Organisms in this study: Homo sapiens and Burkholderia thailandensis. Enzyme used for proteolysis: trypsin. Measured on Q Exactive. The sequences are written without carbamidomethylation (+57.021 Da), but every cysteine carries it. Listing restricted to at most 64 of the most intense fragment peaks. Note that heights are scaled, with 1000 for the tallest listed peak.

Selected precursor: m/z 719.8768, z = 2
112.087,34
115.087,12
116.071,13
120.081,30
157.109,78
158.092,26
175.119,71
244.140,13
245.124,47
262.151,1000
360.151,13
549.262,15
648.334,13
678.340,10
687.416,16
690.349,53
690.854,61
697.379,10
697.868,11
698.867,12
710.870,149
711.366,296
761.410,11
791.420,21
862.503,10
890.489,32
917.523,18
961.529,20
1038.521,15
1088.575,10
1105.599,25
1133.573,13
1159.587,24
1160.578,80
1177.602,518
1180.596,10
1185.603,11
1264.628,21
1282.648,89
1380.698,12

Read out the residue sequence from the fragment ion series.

The neutral mass of the precursor (m/z 719.8768, 2+) is 1437.739 Da.

y series, C-terminal end first, starting from the mass of water plus a proton (19.018):
y1 175.119: +156.101 = R
y2 262.151: +87.032 = S
y? 549.262: +287.111 = a mass that would fit T + W
y? 648.334: +99.072 = V
y? 761.410: +113.076 = L/I
y? 1038.521: +277.111 = a mass that would fit N + Y
y? 1185.603: +147.082 = F
y? 1282.648: +97.045 = P
Last y ion to whole peptide (MH+): 156.10 = R

Reading the b ions from the N-terminus, with a proton (1.007) as the start:
b? 678.340: +677.333 = a gap (residues unknown)
b? 791.420: +113.080 = L/I
b? 890.489: +99.069 = V
b? 961.529: +71.040 = A
b? 1177.602: +216.073 = a mass that would fit D + T, or E + S
b? 1264.628: +87.026 = S
Delta (MH+ - H2O - last b): 156.11 = R

Partial sequence: RPF[277.111]LVA[216.073]SR. Each L may be isoleucine.

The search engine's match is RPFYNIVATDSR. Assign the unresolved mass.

277.111 Da is YN, whose residues add up to 277.106.
216.073 Da is TD, whose residues add up to 216.075.
The whole peptide comes to 1437.736 Da, against 1437.739 measured.

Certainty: 0.99
Assigned peaks: 262.151 (y2), 1177.602 (b10), 711.366 (p-NH3^2), 710.870 (p-H2O^2), 1282.648 (y11), 1160.578 (b10-NH3), 157.109 (y1-H2O), 175.119 (y1), 245.124 (y2-NH3), 112.087 (immonium R-NH3), 890.489 (b7), 120.081 (immonium F), 158.092 (y1-NH3), 1159.587 (b10-H2O), 1264.628 (b11), 791.420 (b6), 961.529 (b8), 1038.521 (y9), 549.262 (y5), 244.140 (y2-H2O), 360.151 (y3-NH3), 648.334 (y6), 1185.603 (y10), 761.410 (y7), 678.340 (b5)